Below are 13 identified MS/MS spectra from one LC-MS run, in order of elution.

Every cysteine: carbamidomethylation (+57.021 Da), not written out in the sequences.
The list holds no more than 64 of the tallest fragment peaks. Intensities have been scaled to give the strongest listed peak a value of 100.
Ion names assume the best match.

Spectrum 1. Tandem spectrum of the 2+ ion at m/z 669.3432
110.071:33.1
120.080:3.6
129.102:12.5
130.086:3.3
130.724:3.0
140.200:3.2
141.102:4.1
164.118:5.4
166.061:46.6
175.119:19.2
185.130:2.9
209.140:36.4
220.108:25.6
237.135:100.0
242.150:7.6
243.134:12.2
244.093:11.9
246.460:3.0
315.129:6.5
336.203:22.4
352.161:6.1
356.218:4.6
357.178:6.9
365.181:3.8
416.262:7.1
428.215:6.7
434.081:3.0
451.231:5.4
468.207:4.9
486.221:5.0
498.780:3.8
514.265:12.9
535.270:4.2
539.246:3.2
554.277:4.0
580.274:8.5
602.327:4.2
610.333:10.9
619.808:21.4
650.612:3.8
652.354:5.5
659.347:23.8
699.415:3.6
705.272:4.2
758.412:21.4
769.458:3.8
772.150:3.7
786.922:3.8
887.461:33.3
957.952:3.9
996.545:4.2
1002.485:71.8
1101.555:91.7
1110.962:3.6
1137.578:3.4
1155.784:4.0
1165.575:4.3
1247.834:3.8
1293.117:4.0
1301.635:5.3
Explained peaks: 175.119 y1 +R; 416.262 y4 +ALG; 602.327 y6 +GE; 659.347 y7 +G; 758.412 y8 +V; 887.461 y9 +E; 1002.485 y10 +D; 1101.555 y11 +V; 619.808 y12²⁺ +H; 237.135 b2 +VH; 336.203 b3 +V; 451.231 b4 +D; 580.274 b5 +E; 209.140 a2; 185.130 internal AL; 242.150 internal ALG; 244.093 internal GGE; 315.129 internal GGEA; 352.161 internal HVD; 110.071 imm(H)
Assignment: VHVDEVGGEALGR, 0.99

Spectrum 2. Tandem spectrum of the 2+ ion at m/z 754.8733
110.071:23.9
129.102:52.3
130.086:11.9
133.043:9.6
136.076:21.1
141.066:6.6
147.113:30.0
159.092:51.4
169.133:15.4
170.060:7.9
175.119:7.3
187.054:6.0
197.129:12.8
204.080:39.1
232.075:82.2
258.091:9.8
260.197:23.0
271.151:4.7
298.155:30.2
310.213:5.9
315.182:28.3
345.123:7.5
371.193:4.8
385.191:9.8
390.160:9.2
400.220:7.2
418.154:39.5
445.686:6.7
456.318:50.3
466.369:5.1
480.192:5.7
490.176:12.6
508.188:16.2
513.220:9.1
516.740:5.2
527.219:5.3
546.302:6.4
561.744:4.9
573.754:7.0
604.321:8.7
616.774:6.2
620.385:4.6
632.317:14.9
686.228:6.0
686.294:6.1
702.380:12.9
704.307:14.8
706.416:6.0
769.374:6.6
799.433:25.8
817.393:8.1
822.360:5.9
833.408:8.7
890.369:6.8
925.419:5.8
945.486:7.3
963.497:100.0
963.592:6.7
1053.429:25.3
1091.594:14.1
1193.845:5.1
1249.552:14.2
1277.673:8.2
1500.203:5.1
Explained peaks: 147.113 y1 +K; 260.197 y2 +I; 456.318 y4 +PV; 706.416 y6 +SY; 963.497 y8 +PC; 1091.594 y9 +K; 546.302 y9²⁺; 1277.673 y10 +W; 232.075 b2 +CA; 418.154 b3 +W; 890.369 b7; 445.686 b7²⁺; 1053.429 b8 +Y; 527.219 b8²⁺; 1249.552 b10 +PV; 129.102 y1-H2O; 130.086 y1-NH3; 945.486 y8-H2O; 133.043 a1; 204.080 a2; 390.160 a3; 169.133 internal PV-CO; 197.129 internal PV; 258.091 internal PC; 310.213 internal PVI; 315.182 internal WK; 345.123 internal PCS; 508.188 internal PCSY; 704.307 internal PCSYPV; 136.076 imm(Y); 159.092 imm(W)
Assignment: CAWKPCSYPVIK, 0.99
Probably mixed in: NRDFVHFDDTSEPPTETVR, 3+, precursor 754.69. Ions: 175.119 y1; 271.151 b2; 632.317 b5; 702.380 y6; 769.374 b6; 799.433 y7

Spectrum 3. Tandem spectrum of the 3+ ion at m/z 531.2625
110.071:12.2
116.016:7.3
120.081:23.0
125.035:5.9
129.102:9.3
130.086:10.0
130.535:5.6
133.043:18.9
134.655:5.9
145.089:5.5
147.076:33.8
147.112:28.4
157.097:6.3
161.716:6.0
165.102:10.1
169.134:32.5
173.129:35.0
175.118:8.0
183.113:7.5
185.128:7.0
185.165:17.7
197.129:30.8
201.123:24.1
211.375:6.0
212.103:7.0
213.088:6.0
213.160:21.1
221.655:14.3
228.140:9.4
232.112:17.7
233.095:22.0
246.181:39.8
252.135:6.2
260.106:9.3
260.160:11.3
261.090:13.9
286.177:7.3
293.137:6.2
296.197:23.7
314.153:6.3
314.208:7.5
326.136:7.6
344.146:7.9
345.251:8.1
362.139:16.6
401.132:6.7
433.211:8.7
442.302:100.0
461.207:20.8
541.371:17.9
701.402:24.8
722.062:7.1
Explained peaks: 147.112 y1 +K; 246.181 y2 +V; 345.251 y3 +V; 173.129 y3²⁺; 442.302 y4 +P; 221.655 y4²⁺; 541.371 y5 +V; 701.402 y6 +C; 201.123 b2 +VT; 129.102 y1-H2O; 130.086 y1-NH3; 183.113 b2-H2O; 296.197 internal VPV; 326.136 internal EVD-H2O; 344.146 internal EVD; 133.043 imm(C(cam))
Assignment: VTM(ox)EVDAECVPVVK, 0.99

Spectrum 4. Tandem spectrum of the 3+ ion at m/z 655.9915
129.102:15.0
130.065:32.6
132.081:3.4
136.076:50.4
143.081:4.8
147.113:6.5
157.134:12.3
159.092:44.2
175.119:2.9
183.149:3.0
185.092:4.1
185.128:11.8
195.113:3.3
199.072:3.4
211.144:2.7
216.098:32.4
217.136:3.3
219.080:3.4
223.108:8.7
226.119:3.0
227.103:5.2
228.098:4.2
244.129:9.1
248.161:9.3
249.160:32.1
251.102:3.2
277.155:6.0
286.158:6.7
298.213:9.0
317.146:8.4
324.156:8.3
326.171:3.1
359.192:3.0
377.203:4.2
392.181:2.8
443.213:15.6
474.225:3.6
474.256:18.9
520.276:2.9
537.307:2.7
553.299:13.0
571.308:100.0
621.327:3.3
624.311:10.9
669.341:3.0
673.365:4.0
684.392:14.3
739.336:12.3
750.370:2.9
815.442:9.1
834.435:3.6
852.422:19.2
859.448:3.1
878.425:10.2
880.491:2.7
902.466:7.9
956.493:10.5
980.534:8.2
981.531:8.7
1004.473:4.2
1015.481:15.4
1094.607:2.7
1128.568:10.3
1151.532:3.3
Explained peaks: 147.113 y1 +K; 248.161 y2 +T; 377.203 y3 +E; 474.256 y4 +P; 571.308 y5 +P; 286.158 y5²⁺; 684.392 y6 +L; 902.466 y8 +SM; 277.155 b2 +YL; 392.181 b3 +D; 520.276 b4 +K; 621.327 b5 +T; 750.370 b6 +E; 878.425 b7 +Q; 1151.532 b9 +WS; 129.102 y1-H2O; 359.192 y3-H2O; 553.299 y5-H2O; 249.160 a2; 183.149 internal LP-CO; 195.113 internal PP; 211.144 internal LP; 219.080 internal SM; 227.103 internal PE; 244.129 internal DK; 324.156 internal PPE; 136.076 imm(Y); 159.092 imm(W)
Assignment: YLDKTEQWSMLPPETK, 0.99

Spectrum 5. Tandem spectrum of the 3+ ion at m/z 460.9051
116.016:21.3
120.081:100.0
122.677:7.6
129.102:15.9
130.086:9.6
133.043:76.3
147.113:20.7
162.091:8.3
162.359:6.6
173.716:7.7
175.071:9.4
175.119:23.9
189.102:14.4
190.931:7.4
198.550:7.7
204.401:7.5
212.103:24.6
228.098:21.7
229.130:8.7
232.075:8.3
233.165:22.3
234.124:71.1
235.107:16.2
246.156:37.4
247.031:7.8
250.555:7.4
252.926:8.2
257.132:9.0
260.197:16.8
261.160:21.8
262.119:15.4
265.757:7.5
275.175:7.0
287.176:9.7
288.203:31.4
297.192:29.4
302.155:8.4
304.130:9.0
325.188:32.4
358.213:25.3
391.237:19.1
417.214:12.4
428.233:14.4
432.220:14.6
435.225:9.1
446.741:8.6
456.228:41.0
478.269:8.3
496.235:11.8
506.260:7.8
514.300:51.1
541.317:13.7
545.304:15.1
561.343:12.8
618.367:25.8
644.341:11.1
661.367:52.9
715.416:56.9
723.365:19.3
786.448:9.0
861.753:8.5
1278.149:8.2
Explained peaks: 147.113 y1 +K; 260.197 y2 +L; 391.237 y3 +M; 561.343 y5 +GI; 618.367 y6 +G; 715.416 y7 +P; 358.213 y7²⁺; 261.160 b2 +LF; 435.225 b4 +SS; 506.260 b5 +A; 129.102 y1-H2O; 130.086 y1-NH3; 417.214 b4-H2O; 233.165 a2; 478.269 a5; 212.103 internal PGG; 302.155 internal GIM; 325.188 internal PGGI; 456.228 internal PGGIM; 120.081 imm(F); 133.043 imm(C(cam))
Assignment: LFSSACPGGIMLK, 0.99

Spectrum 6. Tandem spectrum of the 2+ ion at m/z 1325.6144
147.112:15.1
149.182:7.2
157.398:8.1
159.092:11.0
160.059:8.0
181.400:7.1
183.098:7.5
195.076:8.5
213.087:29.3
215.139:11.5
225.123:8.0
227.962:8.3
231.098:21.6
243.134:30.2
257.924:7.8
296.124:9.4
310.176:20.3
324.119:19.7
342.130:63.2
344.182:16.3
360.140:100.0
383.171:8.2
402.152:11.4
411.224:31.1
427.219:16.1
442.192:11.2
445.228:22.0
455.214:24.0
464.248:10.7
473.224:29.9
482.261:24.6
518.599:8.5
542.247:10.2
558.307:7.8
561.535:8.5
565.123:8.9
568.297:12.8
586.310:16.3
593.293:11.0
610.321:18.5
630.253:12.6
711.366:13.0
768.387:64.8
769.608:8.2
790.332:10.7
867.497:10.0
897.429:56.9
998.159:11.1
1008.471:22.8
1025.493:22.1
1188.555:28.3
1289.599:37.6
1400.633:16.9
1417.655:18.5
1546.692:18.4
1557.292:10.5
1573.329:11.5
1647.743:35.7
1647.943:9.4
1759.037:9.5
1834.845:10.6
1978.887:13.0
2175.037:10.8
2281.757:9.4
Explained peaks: 147.112 y1 +K; 310.176 y2 +Y; 411.224 y3 +T; 482.261 y4 +A; 610.321 y5 +Q; 711.366 y6 +T; 768.387 y7 +G; 897.429 y8 +E; 1025.493 y9 +Q; 1188.555 y10 +Y; 1289.599 y11 +T; 1417.655 y12 +Q; 1546.692 y13 +E; 1647.743 y14 +T; 231.098 b2 +ET; 360.140 b3 +E; 473.224 b4 +I; 586.310 b5 +L; 464.248 y4-H2O; 593.293 y5-NH3; 1008.471 y9-NH3; 1400.633 y12-NH3; 213.087 b2-H2O; 342.130 b3-H2O; 455.214 b4-H2O; 568.297 b5-H2O; 445.228 a4; 215.139 internal EI-CO; 225.123 internal EI-H2O; 243.134 internal EI; 344.182 internal TEI; 159.092 imm(W)
Assignment: ETEILSGSWTEQTYQEGTQATYK, 0.99

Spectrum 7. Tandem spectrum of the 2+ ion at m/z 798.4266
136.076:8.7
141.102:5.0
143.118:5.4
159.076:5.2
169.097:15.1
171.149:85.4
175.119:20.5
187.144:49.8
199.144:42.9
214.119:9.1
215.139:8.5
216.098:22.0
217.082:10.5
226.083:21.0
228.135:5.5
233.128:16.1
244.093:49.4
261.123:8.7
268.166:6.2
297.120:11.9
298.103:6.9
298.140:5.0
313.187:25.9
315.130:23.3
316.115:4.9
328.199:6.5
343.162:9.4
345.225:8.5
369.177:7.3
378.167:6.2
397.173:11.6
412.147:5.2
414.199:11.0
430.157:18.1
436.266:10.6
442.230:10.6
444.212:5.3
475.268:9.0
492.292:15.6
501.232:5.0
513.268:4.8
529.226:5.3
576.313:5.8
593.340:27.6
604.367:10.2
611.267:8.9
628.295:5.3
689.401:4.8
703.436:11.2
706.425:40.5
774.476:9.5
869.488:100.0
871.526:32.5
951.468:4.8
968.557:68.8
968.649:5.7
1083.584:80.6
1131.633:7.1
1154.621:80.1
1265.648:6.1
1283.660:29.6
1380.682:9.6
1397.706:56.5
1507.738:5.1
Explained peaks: 175.119 y1 +R; 345.225 y3 +GI; 492.292 y4 +F; 593.340 y5 +T; 706.425 y6 +I; 869.488 y7 +Y; 968.557 y8 +V; 1083.584 y9 +D; 1154.621 y10 +A; 1283.660 y11 +E; 1397.706 y12 +N; 199.144 b2 +VV; 313.187 b3 +N; 442.230 b4 +E; 513.268 b5 +A; 628.295 b6 +D; 328.199 y3-NH3; 475.268 y4-NH3; 576.313 y5-NH3; 689.401 y6-NH3; 1265.648 y11-H2O; 1380.682 y12-NH3; 611.267 b6-NH3; 171.149 a2; 214.119 internal VN; 216.098 internal NE-CO; 226.083 internal NE-H2O; 244.093 internal NE; 297.120 internal NEA-H2O; 298.103 internal EAD-H2O; 315.130 internal NEA; 316.115 internal EAD; 343.162 internal VNE; 378.167 internal DVY; 414.199 internal VNEA; 430.157 internal NEAD; 136.076 imm(Y)
Assignment: VVNEADVYITFGIR, 0.99
Probably mixed in: TISEVQLSVSAGSPYPAVGSLTVK, 3+, precursor 797.43. Ions: 215.139 b2; 604.367 y6; 703.436 y7; 774.476 y8; 871.526 y9

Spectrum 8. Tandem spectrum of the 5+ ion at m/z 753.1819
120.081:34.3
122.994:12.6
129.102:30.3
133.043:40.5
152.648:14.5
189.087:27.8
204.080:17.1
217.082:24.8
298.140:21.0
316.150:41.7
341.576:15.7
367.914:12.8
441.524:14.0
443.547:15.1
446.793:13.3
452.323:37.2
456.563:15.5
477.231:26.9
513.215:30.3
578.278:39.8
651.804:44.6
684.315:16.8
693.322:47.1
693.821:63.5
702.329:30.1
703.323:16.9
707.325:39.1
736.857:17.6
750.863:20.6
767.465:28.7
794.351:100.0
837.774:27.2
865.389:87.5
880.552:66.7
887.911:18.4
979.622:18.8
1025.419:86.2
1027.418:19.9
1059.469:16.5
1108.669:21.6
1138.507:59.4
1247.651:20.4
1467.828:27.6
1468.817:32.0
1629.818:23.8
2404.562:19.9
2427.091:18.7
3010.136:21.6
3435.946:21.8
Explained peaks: 477.231 y5; 578.278 y6 +T; 707.325 y7 +E; 794.351 y8 +S; 865.389 y9 +A; 1025.419 y10 +C; 513.215 y10²⁺; 1138.507 y11 +L; 217.082 b2 +DT; 316.150 b3 +V; 767.465 b7; 880.552 b8 +L; 979.622 b9 +V; 1108.669 b10 +E; 837.774 b22³⁺; 129.102 y1-H2O; 298.140 b3-H2O; 1247.651 b22-NH3²⁺; 189.087 a2; 452.323 internal IKPL; 120.081 imm(F); 133.043 imm(C(cam))
Assignment: DTVIKPLLVEPEGIEREETFNTLLCASETGGSEK, 0.90

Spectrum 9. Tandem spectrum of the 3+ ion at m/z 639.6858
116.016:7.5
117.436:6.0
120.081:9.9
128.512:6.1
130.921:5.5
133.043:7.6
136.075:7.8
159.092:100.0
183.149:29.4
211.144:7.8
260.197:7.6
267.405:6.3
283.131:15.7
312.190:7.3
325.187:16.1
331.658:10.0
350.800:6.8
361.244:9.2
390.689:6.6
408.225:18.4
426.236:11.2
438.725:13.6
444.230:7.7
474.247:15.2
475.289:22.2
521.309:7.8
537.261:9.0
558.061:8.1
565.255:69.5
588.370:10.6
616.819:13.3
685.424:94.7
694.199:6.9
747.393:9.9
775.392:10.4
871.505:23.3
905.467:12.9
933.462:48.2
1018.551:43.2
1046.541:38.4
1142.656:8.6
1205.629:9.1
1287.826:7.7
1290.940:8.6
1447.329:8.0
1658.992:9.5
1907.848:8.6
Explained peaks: 260.197 y2 +LK; 361.244 y3 +T; 475.289 y4 +N; 588.370 y5 +I; 685.424 y6 +P; 871.505 y7 +W; 521.309 y9²⁺ +GL; 1142.656 y10 +T; 565.255 b4; 283.131 b4²⁺; 331.658 b5²⁺ +P; 775.392 b6 +L; 438.725 b7²⁺ +T; 933.462 b8 +G; 1046.541 b9 +L; 616.819 b10²⁺ +W; 537.261 a4; 747.393 a6; 905.467 a8; 1018.551 a9; 183.149 internal PL-CO; 211.144 internal PL; 312.190 internal PLT; 325.187 internal PIN; 426.236 internal PINT; 120.081 imm(F); 133.043 imm(C(cam)); 159.092 imm(W)
Assignment: RFTCPLTGLWPINTLK, 0.99

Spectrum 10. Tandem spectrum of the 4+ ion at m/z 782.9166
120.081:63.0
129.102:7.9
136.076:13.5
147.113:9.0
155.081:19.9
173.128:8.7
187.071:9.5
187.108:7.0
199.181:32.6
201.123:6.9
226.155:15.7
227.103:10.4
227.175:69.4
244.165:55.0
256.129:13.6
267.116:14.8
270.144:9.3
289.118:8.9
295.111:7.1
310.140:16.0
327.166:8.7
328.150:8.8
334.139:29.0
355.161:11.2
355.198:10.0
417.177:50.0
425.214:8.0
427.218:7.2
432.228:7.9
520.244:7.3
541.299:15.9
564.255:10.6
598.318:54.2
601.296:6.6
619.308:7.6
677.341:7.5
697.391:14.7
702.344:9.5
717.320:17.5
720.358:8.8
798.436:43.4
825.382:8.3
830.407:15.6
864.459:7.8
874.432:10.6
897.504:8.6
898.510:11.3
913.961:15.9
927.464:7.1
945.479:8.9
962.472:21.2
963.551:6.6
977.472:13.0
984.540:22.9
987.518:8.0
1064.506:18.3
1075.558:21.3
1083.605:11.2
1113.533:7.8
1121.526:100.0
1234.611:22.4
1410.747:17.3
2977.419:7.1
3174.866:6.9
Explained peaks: 147.113 y1 +K; 244.165 y2 +P; 187.108 y3²⁺ +E; 541.299 y5 +PA; 598.318 y6 +G; 697.391 y7 +V; 798.436 y8 +T; 897.504 y9 +V; 984.540 y10 +S; 1083.605 y11 +V; 1410.747 y14 +PET; 913.961 y18²⁺; 227.175 b2 +LL; 129.102 y1-H2O; 226.155 y2-H2O; 355.198 y3-H2O; 427.218 y4-NH3; 199.181 a2; 155.081 internal PG; 173.128 internal TV-CO; 201.123 internal TV; 227.103 internal PE; 256.129 internal PGT; 270.144 internal TAP; 310.140 internal PET-H2O; 327.166 internal TAPG; 328.150 internal PET; 355.161 internal GPAE; 417.177 internal PGFD; 520.244 internal PGTYT; 619.308 internal PGTYTV; 120.081 imm(F); 136.076 imm(Y)
Assignment: LLLPGTYTVTATAPGFDPETVSVTVGPAEPK, 0.90

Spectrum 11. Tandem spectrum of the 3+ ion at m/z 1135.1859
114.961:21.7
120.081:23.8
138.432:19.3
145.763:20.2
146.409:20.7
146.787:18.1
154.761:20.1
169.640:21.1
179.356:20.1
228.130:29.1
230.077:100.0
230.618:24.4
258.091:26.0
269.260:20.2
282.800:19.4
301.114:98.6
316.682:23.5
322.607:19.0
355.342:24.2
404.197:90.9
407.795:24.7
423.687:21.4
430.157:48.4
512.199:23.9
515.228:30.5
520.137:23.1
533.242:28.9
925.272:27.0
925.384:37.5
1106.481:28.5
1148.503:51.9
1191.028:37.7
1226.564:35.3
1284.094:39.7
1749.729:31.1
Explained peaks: 404.197 y3 +PCK; 533.242 y4 +E; 1148.503 y9; 925.384 y16²⁺; 1191.028 y21²⁺; 1226.564 y22²⁺ +A; 230.077 b2 +DN; 301.114 b3 +A; 430.157 b4 +E; 515.228 y4-H2O; 512.199 b5-NH3; 258.091 internal PC; 120.081 imm(F)
Assignment: DNAEVFYLAGLTFLTNANADDTRENDEPCK, 0.90

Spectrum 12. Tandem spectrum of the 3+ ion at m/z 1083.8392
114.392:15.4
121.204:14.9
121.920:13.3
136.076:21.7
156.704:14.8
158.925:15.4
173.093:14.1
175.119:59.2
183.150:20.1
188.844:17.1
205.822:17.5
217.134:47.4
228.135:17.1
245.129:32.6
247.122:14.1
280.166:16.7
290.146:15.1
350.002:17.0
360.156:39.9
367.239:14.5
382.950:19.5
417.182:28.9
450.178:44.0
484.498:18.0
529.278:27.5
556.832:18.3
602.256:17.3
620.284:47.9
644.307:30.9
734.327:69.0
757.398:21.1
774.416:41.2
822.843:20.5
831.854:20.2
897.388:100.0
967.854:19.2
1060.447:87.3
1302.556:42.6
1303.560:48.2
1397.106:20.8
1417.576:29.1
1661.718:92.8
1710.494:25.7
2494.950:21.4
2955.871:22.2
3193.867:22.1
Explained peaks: 175.119 y1 +R; 290.146 y2 +D; 450.178 y3 +C; 620.284 y5 +GL; 734.327 y6 +N; 897.388 y7 +Y; 1060.447 y8 +Y; 1302.556 y10 +NQ; 1417.576 y11 +D; 1661.718 y13 +PF; 173.093 b2 +TA; 774.416 b8; 822.843 y13-NH3²⁺; 529.278 b6-H2O; 644.307 b7-NH3; 217.134 internal PF-CO; 228.135 internal IN; 245.129 internal PF; 360.156 internal PFD; 417.182 internal LGMD; 602.256 internal PFDNQ; 136.076 imm(Y); 1303.560 y10 isotope
Assignment: TAGFGINILGMDPLSTPFDNQYYNGLCDR, 0.90

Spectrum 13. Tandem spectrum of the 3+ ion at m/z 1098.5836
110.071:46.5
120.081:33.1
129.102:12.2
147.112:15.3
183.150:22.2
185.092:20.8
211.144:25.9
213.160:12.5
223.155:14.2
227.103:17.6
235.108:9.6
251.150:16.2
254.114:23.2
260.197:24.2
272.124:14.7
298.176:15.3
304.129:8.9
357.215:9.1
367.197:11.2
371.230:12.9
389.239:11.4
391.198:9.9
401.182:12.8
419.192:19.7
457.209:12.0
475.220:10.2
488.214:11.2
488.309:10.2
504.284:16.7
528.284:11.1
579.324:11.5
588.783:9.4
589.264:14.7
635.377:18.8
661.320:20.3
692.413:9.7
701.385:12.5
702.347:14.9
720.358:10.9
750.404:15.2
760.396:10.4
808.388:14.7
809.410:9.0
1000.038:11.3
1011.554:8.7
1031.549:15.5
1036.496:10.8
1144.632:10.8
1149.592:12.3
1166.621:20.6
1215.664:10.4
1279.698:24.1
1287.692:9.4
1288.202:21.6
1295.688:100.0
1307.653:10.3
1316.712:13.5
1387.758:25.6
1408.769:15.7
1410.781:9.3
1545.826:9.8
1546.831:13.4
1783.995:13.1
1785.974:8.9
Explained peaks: 147.112 y1 +K; 260.197 y2 +I; 389.239 y3 +E; 488.309 y4 +V; 635.377 y5 +F; 750.404 y6 +D; 1295.688 y11; 1408.769 y12 +I; 1545.826 y13 +H; 1287.692 y22²⁺; 211.144 b2 +IP; 298.176 b3 +S; 720.358 b7; 1307.653 b12; 1000.038 b18²⁺; 129.102 y1-H2O; 371.230 y3-H2O; 367.197 b4-H2O; 702.347 b7-H2O; 183.150 a2; 185.092 internal PS; 223.155 internal LH-CO; 227.103 internal PE; 235.108 internal SF; 251.150 internal LH; 254.114 internal PSS-H2O; 272.124 internal PSS; 419.192 internal PSSF; 475.220 internal TPEF; 661.320 internal PSFTID; 701.385 internal PEFTIL; 110.071 imm(H); 120.081 imm(F); 1288.202 y22²⁺ isotope; 1546.831 y13 isotope
Assignment: IPSSFSTPEFTILNTLHIPSFTIDFVEIK, 0.90

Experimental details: Proteins were cut into peptides with trypsin. Measured on Q Exactive.